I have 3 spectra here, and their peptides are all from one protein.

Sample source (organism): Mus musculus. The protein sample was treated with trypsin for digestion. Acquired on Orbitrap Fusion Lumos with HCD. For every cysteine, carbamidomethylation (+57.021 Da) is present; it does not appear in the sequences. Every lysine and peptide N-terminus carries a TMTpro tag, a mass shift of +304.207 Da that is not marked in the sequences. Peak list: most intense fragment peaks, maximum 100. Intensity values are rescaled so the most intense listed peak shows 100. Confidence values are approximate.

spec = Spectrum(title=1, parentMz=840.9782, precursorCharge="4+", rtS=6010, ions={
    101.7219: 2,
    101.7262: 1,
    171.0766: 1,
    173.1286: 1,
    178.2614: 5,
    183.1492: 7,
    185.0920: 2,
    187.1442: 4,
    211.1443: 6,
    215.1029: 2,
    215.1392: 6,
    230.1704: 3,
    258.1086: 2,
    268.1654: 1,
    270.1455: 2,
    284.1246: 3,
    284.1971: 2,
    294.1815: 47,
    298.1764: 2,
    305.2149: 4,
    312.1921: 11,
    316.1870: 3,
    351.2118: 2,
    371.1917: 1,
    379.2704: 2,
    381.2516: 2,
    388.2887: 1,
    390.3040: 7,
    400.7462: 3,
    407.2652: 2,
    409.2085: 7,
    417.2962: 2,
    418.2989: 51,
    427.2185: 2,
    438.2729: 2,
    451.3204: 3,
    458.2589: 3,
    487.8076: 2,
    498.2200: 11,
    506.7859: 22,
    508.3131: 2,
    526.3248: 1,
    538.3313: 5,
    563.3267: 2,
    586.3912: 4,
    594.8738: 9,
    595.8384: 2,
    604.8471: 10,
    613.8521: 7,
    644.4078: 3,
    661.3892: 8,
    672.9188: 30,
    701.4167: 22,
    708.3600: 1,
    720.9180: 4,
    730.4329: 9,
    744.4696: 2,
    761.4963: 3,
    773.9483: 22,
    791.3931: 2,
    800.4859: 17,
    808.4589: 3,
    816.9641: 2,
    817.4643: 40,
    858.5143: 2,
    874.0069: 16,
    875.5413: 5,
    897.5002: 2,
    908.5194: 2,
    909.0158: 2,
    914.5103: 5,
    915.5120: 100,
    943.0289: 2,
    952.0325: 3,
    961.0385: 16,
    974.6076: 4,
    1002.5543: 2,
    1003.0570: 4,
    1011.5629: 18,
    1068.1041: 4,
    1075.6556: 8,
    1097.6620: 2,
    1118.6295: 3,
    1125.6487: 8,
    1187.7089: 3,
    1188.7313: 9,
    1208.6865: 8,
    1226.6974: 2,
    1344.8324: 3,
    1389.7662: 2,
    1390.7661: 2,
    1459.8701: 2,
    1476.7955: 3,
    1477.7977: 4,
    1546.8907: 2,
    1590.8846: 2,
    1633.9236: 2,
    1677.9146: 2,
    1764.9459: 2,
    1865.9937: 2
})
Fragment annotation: internal-PL-CO 183.15, internal-LT-CO 187.14, internal-PL 211.14, internal-DV 215.10, internal-LT 215.14, internal-PAD 284.12, internal-PLT-H2O 294.18, internal-TIT-H2O 298.18, tag ion 305.21, internal-PLT 312.19, internal-TIT 316.19, y4++ 381.25, a1 390.30, b1 418.30, internal-DPLT 427.22, y5++ 438.27, y1 451.32, y6++ 487.81, internal-PADVD 498.22, internal-PLTIT 526.32, y7++ 538.33, b3 586.39, y8++ 594.87, y9++ 644.41, y10++ 672.92, b4 701.42, y11++ 730.43, y4-NH3 744.47, y4 761.50, y12++ 773.95, b5 800.49, y13-H2O++ 808.46, y13++ 817.46, y5-NH3 858.51, y14++ 874.01, y5 875.54, b6-H2O 897.50, y15-H2O++ 908.52, y15-NH3++ 909.02, b6 915.51, y16-H2O++ 952.03, y16++ 961.04, y6 974.61, y17-H2O++ 1002.55, y17-NH3++ 1003.06, y17++ 1011.56, y18++ 1068.10, y7 1075.66, y19++ 1118.63, b8 1125.65, y8 1188.73, b9-H2O 1208.69, b9 1226.70, y10 1344.83, y11 1459.87, y12 1546.89, y13 1633.92
Peptide: IPADVDPLTITSSLSSDGVLTVNGPRK
Estimated probability: 99%

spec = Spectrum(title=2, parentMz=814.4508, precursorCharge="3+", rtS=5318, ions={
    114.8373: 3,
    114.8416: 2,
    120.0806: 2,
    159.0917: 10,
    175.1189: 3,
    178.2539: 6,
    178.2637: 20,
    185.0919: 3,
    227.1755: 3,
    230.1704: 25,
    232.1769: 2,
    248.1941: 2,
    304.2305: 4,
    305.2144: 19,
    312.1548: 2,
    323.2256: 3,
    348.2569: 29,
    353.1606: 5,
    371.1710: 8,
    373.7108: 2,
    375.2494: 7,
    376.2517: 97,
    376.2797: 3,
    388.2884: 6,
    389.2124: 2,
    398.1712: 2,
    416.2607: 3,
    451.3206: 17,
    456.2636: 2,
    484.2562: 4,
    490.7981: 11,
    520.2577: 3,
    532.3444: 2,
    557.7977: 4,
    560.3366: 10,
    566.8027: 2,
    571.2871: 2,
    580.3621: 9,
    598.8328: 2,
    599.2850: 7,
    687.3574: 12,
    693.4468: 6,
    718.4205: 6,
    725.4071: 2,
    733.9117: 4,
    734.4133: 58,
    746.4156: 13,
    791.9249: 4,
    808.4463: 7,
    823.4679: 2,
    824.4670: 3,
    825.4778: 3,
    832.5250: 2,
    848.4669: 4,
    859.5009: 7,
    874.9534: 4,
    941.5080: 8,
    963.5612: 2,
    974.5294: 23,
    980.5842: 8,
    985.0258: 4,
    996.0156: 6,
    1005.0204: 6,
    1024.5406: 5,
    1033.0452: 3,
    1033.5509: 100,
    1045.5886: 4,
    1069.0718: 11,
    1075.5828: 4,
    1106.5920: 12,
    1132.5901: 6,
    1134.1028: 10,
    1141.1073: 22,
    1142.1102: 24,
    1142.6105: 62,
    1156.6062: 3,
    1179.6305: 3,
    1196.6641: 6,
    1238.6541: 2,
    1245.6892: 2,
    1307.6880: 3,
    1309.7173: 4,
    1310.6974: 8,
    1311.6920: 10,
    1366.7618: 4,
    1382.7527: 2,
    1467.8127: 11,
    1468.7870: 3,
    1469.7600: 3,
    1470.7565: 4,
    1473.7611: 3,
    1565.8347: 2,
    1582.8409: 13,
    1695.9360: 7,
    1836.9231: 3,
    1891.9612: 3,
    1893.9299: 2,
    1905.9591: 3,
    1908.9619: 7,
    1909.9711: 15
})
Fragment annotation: immonium W 159.09, internal-PS 185.09, tag ion 305.21, a1 348.26, internal-PSW-H2O 353.16, internal-PSW 371.17, b1 376.25, y1 451.32, internal-PSWI 484.26, y5++ 490.80, a3 532.34, b3 560.34, y2 580.36, y7++ 598.83, internal-PSWID 599.29, y3 693.45, a4 718.42, y10-H2O++ 725.41, y10++ 734.41, b4 746.42, y11++ 791.92, precursor-H2O+++ 808.45, y4-NH3 832.53, y12++ 848.47, b5 859.50, b13++ 874.95, y13++ 941.51, y5-NH3 963.56, b6 974.53, y5 980.58, y14++ 985.03, b15++ 996.02, y15-H2O++ 1024.54, y15++ 1033.55, b7 1075.58, b8 1132.59, y7-NH3 1179.63, y7 1196.66, b9 1245.69, y9 1366.76, y10 1467.81, y11 1582.84, y12 1695.94
Peptide: APSWIDTGLSEMRLEK
Estimated probability: 99%

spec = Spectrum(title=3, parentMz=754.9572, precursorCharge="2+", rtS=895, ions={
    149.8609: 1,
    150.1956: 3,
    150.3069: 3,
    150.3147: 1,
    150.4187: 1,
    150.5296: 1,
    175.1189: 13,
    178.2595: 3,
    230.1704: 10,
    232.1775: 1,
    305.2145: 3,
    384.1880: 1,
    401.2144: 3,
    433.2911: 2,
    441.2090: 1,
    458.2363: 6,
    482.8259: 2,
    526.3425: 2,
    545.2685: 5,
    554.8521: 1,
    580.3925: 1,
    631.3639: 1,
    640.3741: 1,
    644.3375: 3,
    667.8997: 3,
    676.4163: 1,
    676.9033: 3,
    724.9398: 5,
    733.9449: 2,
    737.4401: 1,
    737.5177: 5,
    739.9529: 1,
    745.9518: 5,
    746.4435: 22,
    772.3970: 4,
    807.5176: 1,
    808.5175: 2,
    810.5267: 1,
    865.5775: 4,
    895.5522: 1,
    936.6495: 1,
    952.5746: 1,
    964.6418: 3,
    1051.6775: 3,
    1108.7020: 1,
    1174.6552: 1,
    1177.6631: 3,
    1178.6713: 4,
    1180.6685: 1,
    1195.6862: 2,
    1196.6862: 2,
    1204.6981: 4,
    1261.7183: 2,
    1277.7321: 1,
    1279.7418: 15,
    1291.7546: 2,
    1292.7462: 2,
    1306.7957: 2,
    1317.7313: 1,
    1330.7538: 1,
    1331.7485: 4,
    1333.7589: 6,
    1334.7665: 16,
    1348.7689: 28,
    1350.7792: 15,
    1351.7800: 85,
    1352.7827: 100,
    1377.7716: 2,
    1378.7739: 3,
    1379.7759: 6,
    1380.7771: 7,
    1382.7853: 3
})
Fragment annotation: y1 175.12, tag ion 305.21, y3-NH3 384.19, y3 401.21, y4-NH3 441.21, y4 458.24, b4++ 526.34, y5 545.27, b5++ 554.85, y6 644.34, b7++ 667.90, b1 737.52, precursor-H2O++ 745.95, precursor-NH3++ 746.44, y7 772.40, b2 865.58, a3 936.65, b3 964.64, b4 1051.68, b5 1108.70
Peptide: KQVSGPER
Estimated probability: 99%

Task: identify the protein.
Alpha-crystallin B chain (Cryab, P23927).

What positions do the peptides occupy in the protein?
APSWIDTGLSEMRLEK (57-72), IPADVDPLTITSSLSSDGVLTVNGPRK (124-150), KQVSGPER (150-157).

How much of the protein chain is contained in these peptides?
Out of 175 residues, 50; that is 29%.